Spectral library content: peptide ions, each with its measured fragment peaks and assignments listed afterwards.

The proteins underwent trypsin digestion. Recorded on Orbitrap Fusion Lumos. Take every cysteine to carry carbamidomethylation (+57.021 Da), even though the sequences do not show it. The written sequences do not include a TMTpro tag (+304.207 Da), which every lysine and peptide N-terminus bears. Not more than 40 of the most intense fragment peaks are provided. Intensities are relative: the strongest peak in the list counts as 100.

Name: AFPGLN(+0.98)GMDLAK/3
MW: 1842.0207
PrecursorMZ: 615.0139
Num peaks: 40
110.071 64
226.811 9
226.827 28
304.096 8 int N(+0.98)GM
305.214 9 whole tag
341.180 9
348.255 6 a1
376.251 44 b1
383.192 20 int PGLN(+0.98)
397.187 12
405.200 9
405.701 21
419.122 19 int N(+0.98)GMD
420.241 12
440.213 14 int PGLN(+0.98)G
451.320 76 y1
495.324 12 a2
522.357 93 y2
523.319 100 b2
548.372 7
567.309 8
606.333 9
635.440 19 y3
677.393 71 b4
681.351 21
686.280 11
750.467 21 y4
762.483 11 a5
790.478 25 b5
809.394 9
810.394 30
853.437 6
880.429 20
881.430 81
962.524 16 b7
966.513 8
993.515 17
994.514 54
1093.584 19
1208.586 7 b9
Assignment confidence: 95%